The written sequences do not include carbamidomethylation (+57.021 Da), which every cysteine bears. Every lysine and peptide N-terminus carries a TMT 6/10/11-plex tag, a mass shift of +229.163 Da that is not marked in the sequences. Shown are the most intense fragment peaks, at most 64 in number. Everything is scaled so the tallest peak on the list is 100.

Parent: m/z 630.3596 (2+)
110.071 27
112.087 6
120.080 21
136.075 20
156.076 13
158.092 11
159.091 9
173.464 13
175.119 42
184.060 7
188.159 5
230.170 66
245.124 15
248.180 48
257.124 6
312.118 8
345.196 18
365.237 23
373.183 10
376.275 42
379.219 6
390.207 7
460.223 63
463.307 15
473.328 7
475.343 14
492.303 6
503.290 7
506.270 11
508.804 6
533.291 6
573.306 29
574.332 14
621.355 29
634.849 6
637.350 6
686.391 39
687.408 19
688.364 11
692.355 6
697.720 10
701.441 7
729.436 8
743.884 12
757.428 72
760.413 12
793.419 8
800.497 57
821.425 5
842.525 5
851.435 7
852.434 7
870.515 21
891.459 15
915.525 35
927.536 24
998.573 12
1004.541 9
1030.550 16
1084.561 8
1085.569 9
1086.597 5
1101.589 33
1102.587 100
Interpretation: DDILALGASR
How sure: secure, 99%
Theoretical neutral mass: 1258.7084 Da
Explained intensity: 50%
Cleavages seen: 9 of 9
Protein: Uncharacterized protein (CTHT_0000280, G0RXT1)
Position in protein: 119-128
Organism: Chaetomium thermophilum
Peak labels:
110.071 27 ?
112.087 6 immonium R-NH3
120.080 21 ?
136.075 20 ?
156.076 13 ?
158.092 11 y1-NH3
159.091 9 ?
173.464 13 ?
175.119 42 y1
184.060 7 ?
188.159 5 ?
230.170 66 intact tag
245.124 15 y2-NH3
248.180 48 ?
257.124 6 ?
312.118 8 ?
345.196 18 b1
365.237 23 ?
373.183 10 y4-NH3
376.275 42 ?
379.219 6 ?
390.207 7 y4
460.223 63 b2
463.307 15 ?
473.328 7 ?
475.343 14 ?
492.303 6 ?
503.290 7 y5
506.270 11 ?
508.804 6 ?
533.291 6 ?
573.306 29 b3
574.332 14 y6
621.355 29 prec-H2O 2+
634.849 6 ?
637.350 6 ?
686.391 39 b4
687.408 19 y7
688.364 11 ?
692.355 6 ?
697.720 10 ?
701.441 7 ?
729.436 8 a5
743.884 12 ?
757.428 72 b5
760.413 12 ?
793.419 8 ?
800.497 57 y8
821.425 5 ?
842.525 5 ?
851.435 7 ?
852.434 7 ?
870.515 21 b6
891.459 15 ?
915.525 35 y9
927.536 24 b7
998.573 12 b8
1004.541 9 ?
1030.550 16 ?
1084.561 8 ?
1085.569 9 ?
1086.597 5 ?
1101.589 33 ?
1102.587 100 ?

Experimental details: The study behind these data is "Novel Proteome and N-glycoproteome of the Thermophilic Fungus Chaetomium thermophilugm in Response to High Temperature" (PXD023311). The biological source of the sample is Thermochaetoides thermophila. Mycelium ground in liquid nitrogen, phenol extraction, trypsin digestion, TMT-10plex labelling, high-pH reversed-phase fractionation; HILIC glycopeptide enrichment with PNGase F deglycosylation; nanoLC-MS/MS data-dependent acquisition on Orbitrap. Experimental condition: strain: CGMCC 3.17990; material: mycelium; medium: CCM medium; time: 3 days growth; temperature: 30, 50 and 55 °C mixed in one TMT set; fraction: 16. Digested with trypsin. Acquisition: HCD on Q Exactive Plus.